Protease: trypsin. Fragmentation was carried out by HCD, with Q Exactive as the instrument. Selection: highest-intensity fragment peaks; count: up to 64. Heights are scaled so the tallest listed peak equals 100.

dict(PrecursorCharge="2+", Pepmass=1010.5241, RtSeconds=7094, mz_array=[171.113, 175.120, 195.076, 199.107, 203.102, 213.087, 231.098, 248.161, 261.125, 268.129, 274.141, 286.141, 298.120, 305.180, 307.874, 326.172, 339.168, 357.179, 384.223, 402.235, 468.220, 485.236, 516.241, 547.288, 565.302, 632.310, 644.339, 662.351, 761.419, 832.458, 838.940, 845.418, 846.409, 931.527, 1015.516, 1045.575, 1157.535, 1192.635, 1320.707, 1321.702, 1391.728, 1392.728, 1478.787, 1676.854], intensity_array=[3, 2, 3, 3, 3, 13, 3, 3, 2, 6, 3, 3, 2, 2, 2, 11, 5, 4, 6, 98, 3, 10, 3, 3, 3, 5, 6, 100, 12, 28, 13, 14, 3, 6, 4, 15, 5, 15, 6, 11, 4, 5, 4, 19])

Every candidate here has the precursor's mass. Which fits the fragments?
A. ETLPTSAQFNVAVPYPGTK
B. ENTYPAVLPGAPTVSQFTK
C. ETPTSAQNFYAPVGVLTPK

Option A, ETLPTSAQFNVAVPYPGTK. Tally of matched b and y ions: 16 for A, 1 for B and 1 for C.

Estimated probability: 99%
Ion assignments: 171.113: internal VA; 199.107: internal PT; 203.102: a2; 213.087: b2-H2O; 231.098: b2; 248.161: y2; 261.125: internal PY; 268.129: internal PTS-H2O; 286.141: internal PTS; 305.180: y3; 326.172: b3-H2O; 357.179: internal PTSA; 384.223: y4-H2O; 402.235: y4; 485.236: internal PTSAQ; 547.288: y5-H2O; 565.302: y5; 644.339: y6-H2O; 662.351: y6; 761.419: y7; 832.458: y8; 838.940: y16 2+; 931.527: y9; 1045.575: y10; 1192.635: y11; 1320.707: y12; 1391.728: y13; 1392.728: y13 isotope; 1478.787: y14; 1676.854: y16